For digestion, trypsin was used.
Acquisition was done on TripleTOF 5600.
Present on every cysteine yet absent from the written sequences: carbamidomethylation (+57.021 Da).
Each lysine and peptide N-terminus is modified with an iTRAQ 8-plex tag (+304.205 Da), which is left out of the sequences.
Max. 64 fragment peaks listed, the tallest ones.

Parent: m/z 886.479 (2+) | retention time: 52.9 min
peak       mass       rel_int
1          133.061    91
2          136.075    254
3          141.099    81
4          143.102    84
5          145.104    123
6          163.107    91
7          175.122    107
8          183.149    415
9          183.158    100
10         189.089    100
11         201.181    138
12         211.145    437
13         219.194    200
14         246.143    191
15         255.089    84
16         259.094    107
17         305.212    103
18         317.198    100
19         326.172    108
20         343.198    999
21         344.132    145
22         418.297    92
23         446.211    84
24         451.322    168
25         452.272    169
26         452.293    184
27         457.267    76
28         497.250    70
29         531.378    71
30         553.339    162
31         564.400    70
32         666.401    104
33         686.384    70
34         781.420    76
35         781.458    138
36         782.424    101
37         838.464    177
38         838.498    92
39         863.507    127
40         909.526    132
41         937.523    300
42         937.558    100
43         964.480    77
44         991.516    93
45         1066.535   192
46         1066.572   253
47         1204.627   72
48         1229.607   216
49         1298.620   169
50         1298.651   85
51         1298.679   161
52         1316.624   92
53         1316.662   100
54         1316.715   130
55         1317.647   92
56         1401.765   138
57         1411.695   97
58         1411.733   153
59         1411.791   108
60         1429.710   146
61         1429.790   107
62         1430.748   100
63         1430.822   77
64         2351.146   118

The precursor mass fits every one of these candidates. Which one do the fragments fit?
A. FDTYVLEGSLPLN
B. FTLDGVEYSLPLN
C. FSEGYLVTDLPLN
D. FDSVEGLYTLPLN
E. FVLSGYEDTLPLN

B
How many b and y ions does each candidate match? 4 for A, 10 for B, 4 for C, 4 for D and 5 for E.

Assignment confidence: 99%
Marked peaks: 133.061 (y1) | 136.075 (imm Y) | 246.143 (y2) | 305.212 (cleaved tag) | 326.172 (y3-NH3) | 343.198 (y3) | 553.339 (b2) | 666.401 (b3) | 838.464 (b5) | 937.523 (b6) | 991.516 (y9) | 1066.572 (b7) | 1298.651 (b9-H2O) | 1316.662 (b9) | 1411.733 (b10-H2O)